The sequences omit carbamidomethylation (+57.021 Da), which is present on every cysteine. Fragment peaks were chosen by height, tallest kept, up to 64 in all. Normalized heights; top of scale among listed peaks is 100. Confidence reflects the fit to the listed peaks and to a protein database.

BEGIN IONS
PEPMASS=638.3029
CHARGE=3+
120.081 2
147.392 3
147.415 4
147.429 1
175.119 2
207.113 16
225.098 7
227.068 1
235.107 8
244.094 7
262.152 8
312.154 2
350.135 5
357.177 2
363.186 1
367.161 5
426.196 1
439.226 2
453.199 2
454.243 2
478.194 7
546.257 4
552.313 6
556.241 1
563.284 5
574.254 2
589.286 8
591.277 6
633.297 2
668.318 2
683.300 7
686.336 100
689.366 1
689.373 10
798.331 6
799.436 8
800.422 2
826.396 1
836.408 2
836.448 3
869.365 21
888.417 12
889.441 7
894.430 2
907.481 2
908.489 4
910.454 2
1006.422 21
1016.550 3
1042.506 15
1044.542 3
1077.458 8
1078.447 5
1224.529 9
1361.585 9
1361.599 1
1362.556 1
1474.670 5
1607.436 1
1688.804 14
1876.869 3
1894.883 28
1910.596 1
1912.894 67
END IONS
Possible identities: {"HSTLLHFAHADYEESR": "99%"}
Mods: none; Chemical formula: C84H121N25O27; Matched intensity: 45%; Cleavages seen: 12 of 15; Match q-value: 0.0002; Order not fixed by the main ion series: T3-L4, Y12-E14
Ion assignments: 120.081 -> immonium F, 175.119 -> y1, 225.098 -> b2, 262.152 -> y2, 350.135 -> internal ADY, 439.226 -> b4, 454.243 -> b8++, 552.313 -> b5, 683.300 -> y5, 689.373 -> b6, 798.331 -> y6, 836.448 -> b7, 869.365 -> y7, 888.417 -> y15++, 907.481 -> b8, 1006.422 -> y8, 1044.542 -> b9, 1077.458 -> y9, 1224.529 -> y10, 1361.585 -> y11, 1474.670 -> y12, 1688.804 -> y14, 1912.894 -> precursor

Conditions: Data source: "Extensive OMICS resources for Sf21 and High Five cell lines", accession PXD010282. Species listed for the study: Spodoptera frugiperda and Trichoplusia ni. The sample was digested using trypsin. Multiply charged fragments may be listed at their singly charged m/z, since the data were charge-deconvoluted.